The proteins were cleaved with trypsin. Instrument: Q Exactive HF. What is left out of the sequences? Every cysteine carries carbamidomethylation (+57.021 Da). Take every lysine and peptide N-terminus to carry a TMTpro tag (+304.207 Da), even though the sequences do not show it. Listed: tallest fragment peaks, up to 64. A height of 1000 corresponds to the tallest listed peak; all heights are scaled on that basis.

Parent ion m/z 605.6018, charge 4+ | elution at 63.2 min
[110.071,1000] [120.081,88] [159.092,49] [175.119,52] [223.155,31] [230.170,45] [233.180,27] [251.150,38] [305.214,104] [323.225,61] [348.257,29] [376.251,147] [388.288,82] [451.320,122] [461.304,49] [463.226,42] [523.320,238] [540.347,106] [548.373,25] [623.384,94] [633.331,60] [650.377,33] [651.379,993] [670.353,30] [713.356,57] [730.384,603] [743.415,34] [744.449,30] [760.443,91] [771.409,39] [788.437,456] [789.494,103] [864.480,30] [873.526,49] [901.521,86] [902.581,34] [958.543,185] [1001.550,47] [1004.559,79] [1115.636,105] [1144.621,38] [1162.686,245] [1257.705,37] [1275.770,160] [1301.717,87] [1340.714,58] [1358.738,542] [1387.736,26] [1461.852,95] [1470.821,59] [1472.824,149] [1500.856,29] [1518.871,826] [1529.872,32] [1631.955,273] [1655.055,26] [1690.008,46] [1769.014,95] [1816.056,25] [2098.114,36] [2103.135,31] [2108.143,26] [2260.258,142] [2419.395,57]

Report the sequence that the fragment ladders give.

Precursor m/z = 605.6018, charge = 4+, neutral mass = 2418.378 Da.

y ions, from the C-terminus, starting at water plus a proton (19.018):
y1 175.119: +156.101 = R
y ion 463.226: +288.107 = tentatively C(+57.02) + Q, order unknown
y ion 633.331: +170.105 = tentatively A + V, or G + L/I, order unknown
y ion 730.384: +97.053 = P
y ion 1162.686: +432.302 = K(+304.21)
y ion 1275.770: +113.084 = L/I
y ion 1461.852: +186.082 = W
y ion 1518.871: +57.019 = G
y ion 1631.955: +113.084 = L/I
y ion 1769.014: +137.059 = H
MH+ exceeds the last y ion by 650.37, corresponding to a stretch that the mass alone does not identify

b series | from N-terminus | start H+ (1.007):
b1 376.251: +375.244 = A with the terminal +304.21
b2 523.320: +147.069 = F
b3 651.379: +128.059 = Q
b4 788.437: +137.058 = H
b5 901.521: +113.084 = L/I
b6 958.543: +57.022 = G
b7 1144.621: +186.078 = W
b8 1257.705: +113.084 = L/I
b9 1690.008: +432.303 = K(+304.21)

Together the steps give AFQHLGWLKP[170.105 Da][288.107 Da]R, with each open stretch written as its mass. Any L could be I.

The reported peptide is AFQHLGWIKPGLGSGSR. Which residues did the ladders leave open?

GL weighs 170.106, for the gap of 170.105.
GSGS weighs 288.107, for the gap of 288.107.
The whole peptide comes to 2418.378 Da, against 2418.378 measured.

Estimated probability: 0.99
Peak assignments:
y1+ 175.119
y5+ 463.226
y7+ 633.331
y8+ 730.384
y9+ 1162.686
y10+ 1275.770
y11+ 1461.852
y12+ 1518.871
y13+ 1631.955
y14+ 1769.014
b1+ 376.251
b2+ 523.320
b3+ 651.379
b4+ 788.437
b5+ 901.521
b6+ 958.543
b7+ 1144.621
b8+ 1257.705
b9+ 1690.008
y8-NH3+ 713.356
y12-H2O+ 1500.856
b4-NH3+ 771.409
a1+ 348.257
a3+ 623.384
a4+ 760.443
a5+ 873.526
p+ 2419.395
internal HL-CO 223.155
internal HL 251.150
internal GWIK 789.494
H immonium 110.071
F immonium 120.081
W immonium 159.092
tag ion 305.214